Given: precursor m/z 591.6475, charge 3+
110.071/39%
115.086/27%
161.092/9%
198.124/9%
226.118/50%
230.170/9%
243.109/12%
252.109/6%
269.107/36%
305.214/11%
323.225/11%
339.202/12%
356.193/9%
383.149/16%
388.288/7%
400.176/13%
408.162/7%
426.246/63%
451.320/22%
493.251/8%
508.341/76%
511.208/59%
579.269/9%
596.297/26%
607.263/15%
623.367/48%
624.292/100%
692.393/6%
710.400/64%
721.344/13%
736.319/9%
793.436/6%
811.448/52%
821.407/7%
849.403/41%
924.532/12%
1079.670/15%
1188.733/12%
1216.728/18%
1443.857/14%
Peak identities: 451.32 = y1+ +K(+304.21) | 508.34 = y2+ +G | 623.37 = y3+ +D | 710.40 = y4+ +S | 811.45 = y5+ +T | 924.53 = y6+ +I | 269.11 = b2+ +MH | 383.15 = b3+ +N | 511.21 = b4+ +Q | 624.29 = b5+ +I | 721.34 = b6+ +P | 849.40 = b7+ +Q | 692.39 = y4-H2O+ | 793.44 = y5-H2O+ | 607.26 = b5-NH3+ | 596.30 = a5+ | 821.41 = a7+ | 198.12 = internal PQ-CO | 226.12 = internal PQ | 243.11 = internal NQ | 252.11 = internal HN | 339.20 = internal QIP | 356.19 = internal NQI | 493.25 = internal HNQI | 110.07 = imm. H | 305.21 = intact tag
Proposed sequence: MHNQIPQITSDGK(+304.21)
Confidence: 0.99
Mods: a TMTpro tag on K13
Precursor mass error: -0.3 ppm
Bond coverage: 11 of 12
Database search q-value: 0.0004
Protein: ATP-dependent RNA helicase DDX1 (Ddx1, Q641Y8)
Position in protein: 387-399
Organism: Rattus norvegicus
Neutral mass: 1771.921 Da

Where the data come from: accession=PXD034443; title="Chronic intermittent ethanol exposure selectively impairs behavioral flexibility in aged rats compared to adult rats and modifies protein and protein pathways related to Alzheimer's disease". Organism: Rattus norvegicus. The sample: material: hippocampus; time: young adult (8 weeks old at start); tmt mix: ethanol gavage and water gavage rats; fraction: 18. The peptides result from digestion with trypsin. The measurements were made on Q Exactive HF.